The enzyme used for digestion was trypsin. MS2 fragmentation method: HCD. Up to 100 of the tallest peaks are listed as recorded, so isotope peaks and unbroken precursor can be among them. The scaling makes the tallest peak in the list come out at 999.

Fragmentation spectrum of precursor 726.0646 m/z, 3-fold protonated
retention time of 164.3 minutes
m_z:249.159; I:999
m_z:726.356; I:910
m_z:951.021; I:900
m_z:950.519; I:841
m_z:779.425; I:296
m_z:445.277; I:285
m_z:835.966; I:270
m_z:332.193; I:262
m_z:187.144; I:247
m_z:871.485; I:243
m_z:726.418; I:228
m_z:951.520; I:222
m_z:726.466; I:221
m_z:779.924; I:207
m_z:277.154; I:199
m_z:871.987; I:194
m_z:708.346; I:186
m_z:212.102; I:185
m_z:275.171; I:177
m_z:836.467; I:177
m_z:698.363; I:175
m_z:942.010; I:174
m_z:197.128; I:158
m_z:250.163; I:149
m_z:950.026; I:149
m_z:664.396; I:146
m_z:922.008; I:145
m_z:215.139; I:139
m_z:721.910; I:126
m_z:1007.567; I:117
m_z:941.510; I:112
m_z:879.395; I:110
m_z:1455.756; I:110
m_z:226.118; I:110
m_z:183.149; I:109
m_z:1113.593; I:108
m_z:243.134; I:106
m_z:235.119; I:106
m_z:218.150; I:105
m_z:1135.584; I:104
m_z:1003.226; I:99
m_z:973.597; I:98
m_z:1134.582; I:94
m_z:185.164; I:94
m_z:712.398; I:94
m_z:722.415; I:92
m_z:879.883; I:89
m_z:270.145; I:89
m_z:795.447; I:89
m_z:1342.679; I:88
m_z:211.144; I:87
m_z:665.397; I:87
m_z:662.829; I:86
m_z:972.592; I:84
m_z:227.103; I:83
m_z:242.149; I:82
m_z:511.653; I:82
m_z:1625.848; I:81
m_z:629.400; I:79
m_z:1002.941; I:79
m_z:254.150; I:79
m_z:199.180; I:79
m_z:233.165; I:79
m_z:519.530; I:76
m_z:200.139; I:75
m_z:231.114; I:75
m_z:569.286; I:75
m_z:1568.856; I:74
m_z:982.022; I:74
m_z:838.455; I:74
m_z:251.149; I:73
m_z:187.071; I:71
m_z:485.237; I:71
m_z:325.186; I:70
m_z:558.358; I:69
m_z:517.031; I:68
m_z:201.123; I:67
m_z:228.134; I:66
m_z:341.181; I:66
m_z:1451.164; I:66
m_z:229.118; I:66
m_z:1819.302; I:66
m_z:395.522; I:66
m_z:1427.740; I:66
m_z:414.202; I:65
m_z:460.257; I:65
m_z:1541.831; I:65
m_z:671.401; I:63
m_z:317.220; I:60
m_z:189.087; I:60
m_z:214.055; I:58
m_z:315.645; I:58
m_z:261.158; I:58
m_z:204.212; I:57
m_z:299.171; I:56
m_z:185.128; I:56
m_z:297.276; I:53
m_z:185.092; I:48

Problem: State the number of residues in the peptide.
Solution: 21 residues.

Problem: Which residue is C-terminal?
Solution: Lysine, i.e. K.

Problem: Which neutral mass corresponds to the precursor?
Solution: The value is 2175.172 Da, the product of (m/z − 1.00728) and 3.

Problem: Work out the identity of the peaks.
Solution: 218.15 is y2 +AK, 275.17 is y3 +G, 332.19 is y4 +G, 445.28 is y5 +L, 558.36 is y6 +I, 629.40 is y7 +A, 972.59 is y10 +PFV, 664.40 is y13^2 +AQR, 721.91 is y14^2 +D, 779.43 is y15^2 +N(deam), 835.97 is y16^2 +L, 871.49 is y17^2 +A, 922.01 is y18^2 +T, 950.52 is y19^2 +G, 277.15 is b2 +YL, 200.14 is y2-H2O, 201.12 is y2-NH3, 941.51 is y19-H2O^2, 942.01 is y19-NH3^2, 249.16 is a2, 185.13 is AL internal, 187.07 is DA internal, 228.13 is LGG internal, 229.12 is LN(deam) internal, 299.17 is LGGA internal, 250.16 is a2 13C, 722.42 is y14^2 13C, 779.92 is y15^2 13C, 836.47 is y16^2 13C, 871.99 is y17^2 13C, 951.02 is y19^2 13C, 951.52 is y19^2 13C2, 973.60 is y10 13C

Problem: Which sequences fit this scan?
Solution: YLGTALN(deam)DAQRPFVAILGGAK (almost certain, 99%)

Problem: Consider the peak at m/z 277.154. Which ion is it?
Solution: Identity of m/z 277.154: b2 - the first 2 residues (YL), charge 1+.